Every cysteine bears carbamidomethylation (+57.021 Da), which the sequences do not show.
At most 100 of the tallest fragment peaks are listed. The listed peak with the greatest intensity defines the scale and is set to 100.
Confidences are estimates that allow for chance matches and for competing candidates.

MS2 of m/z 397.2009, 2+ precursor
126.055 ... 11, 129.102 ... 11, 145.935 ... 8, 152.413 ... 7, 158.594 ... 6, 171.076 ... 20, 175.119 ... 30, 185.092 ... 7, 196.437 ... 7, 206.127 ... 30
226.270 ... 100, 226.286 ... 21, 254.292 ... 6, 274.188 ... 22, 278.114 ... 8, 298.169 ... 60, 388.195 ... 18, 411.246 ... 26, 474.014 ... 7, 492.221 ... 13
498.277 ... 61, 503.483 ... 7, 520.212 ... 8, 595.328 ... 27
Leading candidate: [Gln->pyro-Glu]-QSPSHVR
How sure: near certain
Not ruled out: none found
Chemical formula: C33H52N12O11 | Monoisotopic mass: 792.3879 Da | Precursor error: -0.8 ppm | Share of listed intensity explained: 58% | Cleavages seen: 5 of 6 | Order not fixed by the main ion series: Q1-S2
Marked peaks: a2 = 171.076, y1 = 175.119, SP internal = 185.092, y2 = 274.188, b3-H2O = 278.114, y5²⁺ = 298.169, parent-H2O²⁺ = 388.195, y3 = 411.246, a5 = 492.221, y4 = 498.277, b5 = 520.212, y5 = 595.328

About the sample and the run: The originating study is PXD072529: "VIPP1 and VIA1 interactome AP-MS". The study covers Synechocystis sp. PCC 6803 and Chlamydomonas reinhardtii. Conditions of this sample: extract: co-immunoprecipitation eluate, in-gel trypsin digest. The proteins underwent trypsin digestion. Tandem mass spectra were obtained by HCD.